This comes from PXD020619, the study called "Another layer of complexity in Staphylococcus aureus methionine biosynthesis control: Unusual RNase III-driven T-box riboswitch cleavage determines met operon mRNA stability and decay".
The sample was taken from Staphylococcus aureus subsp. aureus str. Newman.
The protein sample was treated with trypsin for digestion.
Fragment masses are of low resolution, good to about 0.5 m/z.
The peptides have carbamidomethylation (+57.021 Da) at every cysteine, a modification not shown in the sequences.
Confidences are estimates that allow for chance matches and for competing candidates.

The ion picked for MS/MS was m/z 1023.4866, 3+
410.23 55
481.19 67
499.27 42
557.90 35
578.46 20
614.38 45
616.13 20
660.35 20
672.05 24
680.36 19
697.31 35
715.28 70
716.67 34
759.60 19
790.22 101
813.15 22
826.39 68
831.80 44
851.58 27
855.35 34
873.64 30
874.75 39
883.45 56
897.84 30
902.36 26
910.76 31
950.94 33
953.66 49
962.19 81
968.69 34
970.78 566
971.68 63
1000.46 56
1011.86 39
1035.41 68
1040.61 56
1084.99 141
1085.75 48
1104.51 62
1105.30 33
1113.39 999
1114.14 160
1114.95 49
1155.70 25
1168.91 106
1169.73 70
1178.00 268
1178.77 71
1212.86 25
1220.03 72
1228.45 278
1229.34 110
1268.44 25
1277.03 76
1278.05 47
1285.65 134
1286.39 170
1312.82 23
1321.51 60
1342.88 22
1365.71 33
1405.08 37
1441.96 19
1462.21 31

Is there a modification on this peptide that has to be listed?
Yes. To report: cyclisation to pyroglutamate on the N-terminus.

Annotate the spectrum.
660.35 y5, 790.22 y13²⁺, 970.78 y16²⁺ +PTY, 1084.99 y18²⁺ +VE, 1113.39 y19²⁺ +G, 1178.00 y20²⁺ +E, 1228.45 y21²⁺ +T, 1285.65 y22²⁺ +D, 715.28 b7, 1000.46 b10 +EGV, 1168.91 y20-H2O²⁺ or y20-NH3²⁺

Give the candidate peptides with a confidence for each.
[Gln->pyro-Glu]-QNDSADTEGVEPTYHVLDLQNVLREDK 0.99

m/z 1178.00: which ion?
At m/z 1178.00: y20²⁺, corresponding to the last 20 residues (EGVEPTYHVLDLQNVLREDK), charge 2+.

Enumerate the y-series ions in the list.
y5, y13, y16, y18, y19, y20, y21 and y22.

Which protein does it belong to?
Aspartyl/glutamyl-tRNA(Asn/Gln) amidotransferase subunit C (gatC, A6QIC9), residues 41 to 67.

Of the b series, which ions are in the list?
b7 and b10.